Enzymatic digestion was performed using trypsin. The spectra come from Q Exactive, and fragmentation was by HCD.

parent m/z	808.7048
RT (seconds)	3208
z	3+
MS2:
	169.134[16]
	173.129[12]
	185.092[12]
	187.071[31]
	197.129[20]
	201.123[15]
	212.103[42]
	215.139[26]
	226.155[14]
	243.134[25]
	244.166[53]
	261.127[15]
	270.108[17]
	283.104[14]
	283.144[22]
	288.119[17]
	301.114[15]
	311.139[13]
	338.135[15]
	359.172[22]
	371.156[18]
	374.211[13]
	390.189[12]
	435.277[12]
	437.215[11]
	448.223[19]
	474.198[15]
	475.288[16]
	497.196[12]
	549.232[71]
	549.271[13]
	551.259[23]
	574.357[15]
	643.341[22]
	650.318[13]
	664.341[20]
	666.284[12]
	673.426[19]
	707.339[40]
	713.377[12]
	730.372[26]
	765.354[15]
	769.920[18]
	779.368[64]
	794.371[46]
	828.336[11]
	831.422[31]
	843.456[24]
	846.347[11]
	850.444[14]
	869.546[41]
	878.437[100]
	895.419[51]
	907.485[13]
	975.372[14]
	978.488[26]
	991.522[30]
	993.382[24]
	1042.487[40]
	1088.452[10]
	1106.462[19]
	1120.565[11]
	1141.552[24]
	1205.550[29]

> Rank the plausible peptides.
DATTNDDIM[Oxidation]LLYFTSGTTGM[Oxidation]PK, probability 99%

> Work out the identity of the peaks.
187.071 -> b2, 226.155 -> y2-H2O, 244.166 -> y2, 270.108 -> b3-H2O, 288.119 -> b3, 371.156 -> b4-H2O, 374.211 -> int. IM[Oxidation]L, 448.223 -> y4, 549.271 -> y5, 643.341 -> y7-CH4SO, 650.318 -> y6, 707.339 -> y7, 730.372 -> y8-CH4SO, 794.371 -> y8, 828.336 -> b8-H2O, 831.422 -> y9-CH4SO, 846.347 -> b8, 895.419 -> y9, 975.372 -> b9-H2O, 978.488 -> y10-CH4SO, 993.382 -> b9, 1042.487 -> y10, 1088.452 -> b10-H2O, 1106.462 -> b10, 1141.552 -> y11-CH4SO, 1205.550 -> y11

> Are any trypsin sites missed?
Zero missed sites.

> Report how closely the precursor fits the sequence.
The theoretical value, m/z 808.7030, yields a relative error of +2.2 ppm.

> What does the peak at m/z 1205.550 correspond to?
That's y11 at m/z 1205.550, in other words the last 11 residues (YFTSGTTGMPK), charge 1+.

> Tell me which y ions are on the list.
y2, y4, y5, y6, y7, y8, y9, y10 and y11.